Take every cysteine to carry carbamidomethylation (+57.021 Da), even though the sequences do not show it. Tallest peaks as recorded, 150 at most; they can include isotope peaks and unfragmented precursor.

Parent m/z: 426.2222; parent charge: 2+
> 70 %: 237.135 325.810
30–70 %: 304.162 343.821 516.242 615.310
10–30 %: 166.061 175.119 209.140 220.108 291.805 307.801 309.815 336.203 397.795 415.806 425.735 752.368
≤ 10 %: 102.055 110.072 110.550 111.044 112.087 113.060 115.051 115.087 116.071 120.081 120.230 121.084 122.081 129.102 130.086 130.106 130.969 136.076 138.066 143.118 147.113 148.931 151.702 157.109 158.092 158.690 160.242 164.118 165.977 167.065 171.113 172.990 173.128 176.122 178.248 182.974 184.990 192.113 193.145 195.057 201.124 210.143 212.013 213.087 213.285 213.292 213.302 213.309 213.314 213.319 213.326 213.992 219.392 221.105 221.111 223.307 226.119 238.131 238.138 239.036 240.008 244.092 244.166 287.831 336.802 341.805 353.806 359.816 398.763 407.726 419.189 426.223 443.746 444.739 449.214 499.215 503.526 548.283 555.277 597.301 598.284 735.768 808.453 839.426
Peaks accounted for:
- 175.119: y1
- 304.162: y2
- 419.189: y3
- 516.242: y4
- 615.310: y5
- 752.368: y6
- 237.135: b2
- 336.203: b3
- 548.283: b5
- 157.109: y1-H2O
- 158.092: y1-NH3
- 499.215: y4-NH3
- 597.301: y5-H2O
- 598.284: y5-NH3
- 209.140: a2
- 426.223: prec^2
- 213.087: internal-PD
- 449.214: internal-HVPD
- 102.055: immonium E
- 110.072: immonium H
- 112.087: immonium R-NH3
- 176.122: y1+i
- 210.143: a2+i
- 238.138: b2+i
Leading candidate: VHVPDER
Reliability: confident, 99%
Mods: none
Formula: C36H58N12O12
Calculated monoisotopic mass: 850.4297 Da
Error: +0.2 ppm
Intensity explained: 50%
Neutral mass: 850.430 Da
Stretches of unproven order: none

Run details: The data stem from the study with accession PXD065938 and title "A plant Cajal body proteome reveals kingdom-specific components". The sample under study is from Nicotiana benthamiana. Recorded for this sample: material: leaf; extract: streptavidin-enriched biotinylated proteins; treatment: biotin labelling; method: Q Exactive HF, top7; pooled peak list. Digestion enzyme: trypsin. These are deconvoluted peaks, so an ion of higher charge, the precursor included, can appear at its 1+ m/z.